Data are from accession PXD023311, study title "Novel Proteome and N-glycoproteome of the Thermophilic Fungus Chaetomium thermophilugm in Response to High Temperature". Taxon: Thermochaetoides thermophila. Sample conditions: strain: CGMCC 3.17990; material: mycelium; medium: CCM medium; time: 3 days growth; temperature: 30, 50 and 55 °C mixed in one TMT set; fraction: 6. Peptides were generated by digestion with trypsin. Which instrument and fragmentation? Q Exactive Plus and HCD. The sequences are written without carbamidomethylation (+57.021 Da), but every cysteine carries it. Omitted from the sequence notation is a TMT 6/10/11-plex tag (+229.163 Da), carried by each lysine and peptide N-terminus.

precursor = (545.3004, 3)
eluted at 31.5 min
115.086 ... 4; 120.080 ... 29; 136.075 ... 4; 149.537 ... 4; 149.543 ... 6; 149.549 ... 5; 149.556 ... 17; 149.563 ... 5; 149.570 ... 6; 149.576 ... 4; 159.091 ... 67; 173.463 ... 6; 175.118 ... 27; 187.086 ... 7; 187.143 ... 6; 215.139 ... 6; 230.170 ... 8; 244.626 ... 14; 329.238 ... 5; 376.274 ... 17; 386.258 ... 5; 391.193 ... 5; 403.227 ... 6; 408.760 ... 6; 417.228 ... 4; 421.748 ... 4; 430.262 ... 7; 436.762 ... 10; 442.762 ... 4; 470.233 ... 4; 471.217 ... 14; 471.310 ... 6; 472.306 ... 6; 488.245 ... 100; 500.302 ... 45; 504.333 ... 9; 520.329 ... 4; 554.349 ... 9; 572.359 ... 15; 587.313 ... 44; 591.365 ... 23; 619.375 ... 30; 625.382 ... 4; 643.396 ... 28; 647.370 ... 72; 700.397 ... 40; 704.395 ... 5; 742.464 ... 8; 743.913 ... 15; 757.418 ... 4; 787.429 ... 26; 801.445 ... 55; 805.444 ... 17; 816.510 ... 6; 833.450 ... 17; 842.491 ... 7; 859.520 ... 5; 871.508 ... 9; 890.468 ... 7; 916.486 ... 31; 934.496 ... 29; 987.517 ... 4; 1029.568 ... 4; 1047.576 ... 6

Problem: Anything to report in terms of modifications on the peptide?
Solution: No modifications to list.

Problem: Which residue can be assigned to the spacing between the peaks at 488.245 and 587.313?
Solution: Delta = 99.068; match: valine (V) (residue mass 99.068).

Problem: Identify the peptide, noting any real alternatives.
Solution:
#1 VGNFWTIVPTDR - almost certain, 99%

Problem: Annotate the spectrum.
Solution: 120.080 Imm-F; 159.091 Imm-W; 175.118 y1; 187.143 int. TI-CO; 215.139 int. TI; 230.170 whole tag; 244.626 y4(2+); 329.238 b1; 386.258 b2; 391.193 y3; 470.233 y4-H2O; 471.217 y4-NH3; 472.306 a3; 488.245 y4; 500.302 b3; 587.313 y5; 619.375 a4; 647.370 b4; 700.397 y6; 801.445 y7; 833.450 b5; 916.486 b6-H2O; 934.496 b6; 987.517 y8; 1029.568 b7-H2O; 1047.576 b7

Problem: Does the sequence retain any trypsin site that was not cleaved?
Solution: Zero missed sites.

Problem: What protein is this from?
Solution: Uncharacterized protein (CTHT_0066560, G0SGJ6, Chaetomium thermophilum), residues 124 to 135.

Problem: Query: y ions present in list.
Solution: y1, y3, y4, y5, y6, y7 and y8.